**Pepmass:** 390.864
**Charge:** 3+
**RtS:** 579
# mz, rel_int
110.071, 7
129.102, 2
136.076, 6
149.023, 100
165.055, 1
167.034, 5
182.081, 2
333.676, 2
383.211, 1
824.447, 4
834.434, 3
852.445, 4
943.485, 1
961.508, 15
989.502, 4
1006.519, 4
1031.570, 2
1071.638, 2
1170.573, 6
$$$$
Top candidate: RSRHEVSHY - 0.99
Mods: none
Molecular formula: C49H75N19O15
Monoisotopic mass: 1169.5690 Da
From protein: Ubiquitin carboxyl-terminal hydrolase 34 (USP34, Q70CQ2)
Location: 1620-1628
Organism: Homo sapiens
Observed mass: 1169.570 Da
Residues the ladder does not order: R1-E5
Annotated peaks:
m/z 110.071: H immonium
m/z 136.076: Y immonium
m/z 182.081: y1
m/z 333.676: b5^2
m/z 383.211: b6^2
m/z 824.447: a7
m/z 834.434: b7-H2O
m/z 852.445: b7
m/z 961.508: a8
m/z 989.502: b8
m/z 1170.573: prec

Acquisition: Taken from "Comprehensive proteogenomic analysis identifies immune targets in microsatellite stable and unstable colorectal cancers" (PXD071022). The sample under study is from Homo sapiens. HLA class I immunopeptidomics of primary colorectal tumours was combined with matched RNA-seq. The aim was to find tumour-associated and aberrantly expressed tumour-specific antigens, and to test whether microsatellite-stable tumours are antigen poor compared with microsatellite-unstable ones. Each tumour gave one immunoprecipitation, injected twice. Sample conditions: material: primary tumor tissue (colon); clinical group: colorectal adenocarcinoma; extract: HLA class I peptides (W6/32 immunoprecipitation). Digestion enzyme: none used. The mass spectrometer was Orbitrap Ascend.